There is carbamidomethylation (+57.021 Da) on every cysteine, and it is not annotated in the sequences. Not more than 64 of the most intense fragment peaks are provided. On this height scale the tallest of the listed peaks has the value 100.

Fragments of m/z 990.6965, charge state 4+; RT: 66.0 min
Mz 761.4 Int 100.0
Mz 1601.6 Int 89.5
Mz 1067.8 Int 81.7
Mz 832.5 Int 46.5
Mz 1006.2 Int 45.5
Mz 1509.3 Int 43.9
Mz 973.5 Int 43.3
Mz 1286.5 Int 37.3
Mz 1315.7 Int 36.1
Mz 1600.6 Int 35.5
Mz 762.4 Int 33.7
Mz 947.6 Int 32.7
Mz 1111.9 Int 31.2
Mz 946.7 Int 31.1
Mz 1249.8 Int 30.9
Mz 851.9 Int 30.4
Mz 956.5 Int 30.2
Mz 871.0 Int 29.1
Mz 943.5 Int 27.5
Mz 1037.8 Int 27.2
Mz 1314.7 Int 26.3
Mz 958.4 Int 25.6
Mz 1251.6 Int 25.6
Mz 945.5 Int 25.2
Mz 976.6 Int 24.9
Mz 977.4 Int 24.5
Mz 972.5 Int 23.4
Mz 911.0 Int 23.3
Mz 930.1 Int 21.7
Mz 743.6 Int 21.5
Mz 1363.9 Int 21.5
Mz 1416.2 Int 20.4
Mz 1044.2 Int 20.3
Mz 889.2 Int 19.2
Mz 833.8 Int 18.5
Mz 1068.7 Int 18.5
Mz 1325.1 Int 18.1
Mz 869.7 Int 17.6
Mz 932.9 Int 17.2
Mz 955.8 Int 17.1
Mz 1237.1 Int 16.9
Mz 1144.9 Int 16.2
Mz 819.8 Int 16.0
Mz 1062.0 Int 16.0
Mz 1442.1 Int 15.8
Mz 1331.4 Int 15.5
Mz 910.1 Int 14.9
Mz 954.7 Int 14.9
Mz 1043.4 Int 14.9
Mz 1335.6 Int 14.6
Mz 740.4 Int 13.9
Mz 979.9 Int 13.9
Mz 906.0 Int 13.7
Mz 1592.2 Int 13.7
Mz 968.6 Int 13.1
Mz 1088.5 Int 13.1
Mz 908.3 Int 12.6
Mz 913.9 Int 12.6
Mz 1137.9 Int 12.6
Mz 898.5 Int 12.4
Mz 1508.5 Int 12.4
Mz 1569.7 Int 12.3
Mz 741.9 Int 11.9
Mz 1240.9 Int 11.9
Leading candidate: FHDLVSNSMPWPPGTAPVSCEEMM[Oxidation]LQGLAPGTCGGGR
Conf.: 0.30
Other possibilities: FHDLVSNSMPWPPGTAPVSCEEM[Oxidation]MLQGLAPGTCGGGR 0.25; FHDLVSNSM[Oxidation]PWPPGTAPVSCEEMMLQGLAPGTCGGGR 0.05
Too few site-determining ions to place the modification firmly.
Identified fragments (top candidate): {"761.4": "y8", "832.5": "y9", "945.5": "y10", "1111.9": "y21²⁺", "1314.7": "b11", "869.7": "b16²⁺", "1508.5": "b27²⁺", "1600.6": "b29²⁺", "762.4": "y8 M+1"}

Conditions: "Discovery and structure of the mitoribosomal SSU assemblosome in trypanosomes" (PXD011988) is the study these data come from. The biological source of the sample is Trypanosoma brucei brucei TREU927. The sample: strain: TREU927; material: affinity-purified mitoribosomal small subunit assembly intermediate. Protease: trypsin. Spectrometer: LTQ Orbitrap Elite. Expect fragment mass errors of up to 0.5 m/z.